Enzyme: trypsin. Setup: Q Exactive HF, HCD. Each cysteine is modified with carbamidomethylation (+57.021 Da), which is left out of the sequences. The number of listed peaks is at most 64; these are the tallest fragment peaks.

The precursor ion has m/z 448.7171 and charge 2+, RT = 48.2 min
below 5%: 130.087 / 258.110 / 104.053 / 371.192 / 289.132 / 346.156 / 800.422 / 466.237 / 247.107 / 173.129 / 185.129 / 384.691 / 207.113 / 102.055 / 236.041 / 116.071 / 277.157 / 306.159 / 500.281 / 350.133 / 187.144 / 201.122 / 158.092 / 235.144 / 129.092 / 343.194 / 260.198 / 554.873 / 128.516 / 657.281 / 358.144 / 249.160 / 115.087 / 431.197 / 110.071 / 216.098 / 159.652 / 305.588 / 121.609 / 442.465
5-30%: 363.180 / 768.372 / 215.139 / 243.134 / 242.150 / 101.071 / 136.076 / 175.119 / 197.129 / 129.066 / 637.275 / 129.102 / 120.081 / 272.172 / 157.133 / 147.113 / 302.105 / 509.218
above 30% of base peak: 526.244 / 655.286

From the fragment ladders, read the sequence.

The precursor's neutral mass is 895.420 Da, given m/z 448.7171 and charge 2+.

The y series is read from the C-terminus and starts from water plus a proton (19.018):
y1 175.119: +156.101 = R
y2 306.159: +131.040 = M
y3 363.180: +57.021 = G
y4 526.244: +163.064 = Y
y5 655.286: +129.042 = E
y6 768.372: +113.086 = L/I
End of the y ladder to MH+: 128.05 = maybe Q, or A + G; order not shown

b series, read from the N-terminus, starting from a proton (1.007):
b 129.066: +128.059 = maybe Q, or A + G; order not shown
b 242.150: +113.084 = L/I
b 371.192: +129.042 = E

What the steps support is [128.059]LEYGMR; they leave the rest open. Each L may be isoleucine.

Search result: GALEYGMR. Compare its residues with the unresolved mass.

GA accounts for the 128.059 gap (calc. 128.059).
Whole peptide: calculated 895.422 Da, measured 895.420.

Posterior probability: 99%
Peak annotations:
ion	m/z
a2	101.071
E immonium	102.055
M immonium	104.053
b2	129.066
Y immonium	136.076
int(AL-CO)	157.133
y1-NH3	158.092
y1	175.119
int(AL)	185.129
int(LE-CO)	215.139
b3	242.150
int(LE)	243.134
y2-NH3	289.132
y2	306.159
y3-NH3	346.156
int(EYG)	350.133
y3	363.180
b4	371.192
y6++	384.691
y4-NH3	509.218
y4	526.244
y5-H2O	637.275
y5	655.286
y6	768.372